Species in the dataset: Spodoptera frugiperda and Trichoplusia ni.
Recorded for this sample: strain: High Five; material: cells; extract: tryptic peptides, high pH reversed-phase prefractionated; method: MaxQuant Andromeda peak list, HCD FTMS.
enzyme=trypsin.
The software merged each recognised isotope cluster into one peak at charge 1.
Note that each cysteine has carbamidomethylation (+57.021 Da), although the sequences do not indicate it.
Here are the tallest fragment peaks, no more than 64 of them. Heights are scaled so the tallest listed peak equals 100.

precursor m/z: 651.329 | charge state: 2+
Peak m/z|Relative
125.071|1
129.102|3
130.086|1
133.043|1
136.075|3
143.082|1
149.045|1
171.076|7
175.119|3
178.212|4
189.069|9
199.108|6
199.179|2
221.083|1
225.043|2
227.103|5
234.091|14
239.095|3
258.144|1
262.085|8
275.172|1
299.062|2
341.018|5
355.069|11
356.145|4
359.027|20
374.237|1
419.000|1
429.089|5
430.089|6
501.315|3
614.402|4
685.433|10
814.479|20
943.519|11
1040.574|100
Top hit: CTPEEALNVLR, probability 99%
PTMs: only the fixed ones
Calculated monoisotopic mass: 1300.6445 Da
Intensity explained: 68%
Neutral mass: 1300.643 Da
Residues the ladder does not order: C1-T2, N8-L10
Peaks accounted for: 133.043 a1, 175.119 y1, 199.108 internal TP, 227.103 internal PE, 234.091 a2, 262.085 b2, 356.145 internal PEE, 501.315 y4, 614.402 y5, 685.433 y6, 814.479 y7, 943.519 y8, 1040.574 y9